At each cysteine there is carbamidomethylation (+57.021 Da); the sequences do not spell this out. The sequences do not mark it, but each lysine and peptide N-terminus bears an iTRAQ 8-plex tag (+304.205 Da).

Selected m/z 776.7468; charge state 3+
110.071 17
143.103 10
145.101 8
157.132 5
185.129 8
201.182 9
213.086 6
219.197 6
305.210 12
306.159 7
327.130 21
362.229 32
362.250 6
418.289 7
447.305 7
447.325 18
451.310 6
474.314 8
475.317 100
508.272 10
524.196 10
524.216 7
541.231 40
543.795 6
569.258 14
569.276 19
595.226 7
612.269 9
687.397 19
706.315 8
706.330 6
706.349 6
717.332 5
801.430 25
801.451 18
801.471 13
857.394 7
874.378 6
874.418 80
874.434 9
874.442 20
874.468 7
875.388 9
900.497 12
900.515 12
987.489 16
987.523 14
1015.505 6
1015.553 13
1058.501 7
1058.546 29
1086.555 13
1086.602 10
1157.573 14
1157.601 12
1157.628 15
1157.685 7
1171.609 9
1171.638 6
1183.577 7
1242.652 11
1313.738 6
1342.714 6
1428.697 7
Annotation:
569.28,y5
706.33,y6 +H
874.42,y8 +PA
987.49,y9 +L
1058.55,y10 +A
1171.61,y11 +L
1242.65,y12 +A
1428.70,y14 +DA
362.23,b1 +G
475.32,b2 +I
687.40,b4 +PD
801.43,b5 +N
900.52,b6 +V
1015.55,b7 +D
1086.56,b8 +A
1157.60,b9 +A
857.39,y8-NH3
706.35,y14-NH3 2+
447.33,a2
157.13,int AL-CO
185.13,int AL
213.09,int PD
327.13,int PDN
110.07,H immonium
305.21,tag ion
Proposed peptide: GIPDNVDAALALPAHSYSGR
Match probability: 0.99
Elemental formula: C95[13C]7H162N29[15N]O32; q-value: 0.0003; Protein: SMB domain-containing protein (VTN, A0ABI8A335); Species: Felis catus; Stretches of unproven order: P3-D4, P13-A14, S16-R20

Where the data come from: Source organism: Felis catus. Sample conditions: time: 7 days post-infection. Proteins were cut into peptides with trypsin. The mass spectrometer was TripleTOF 5600.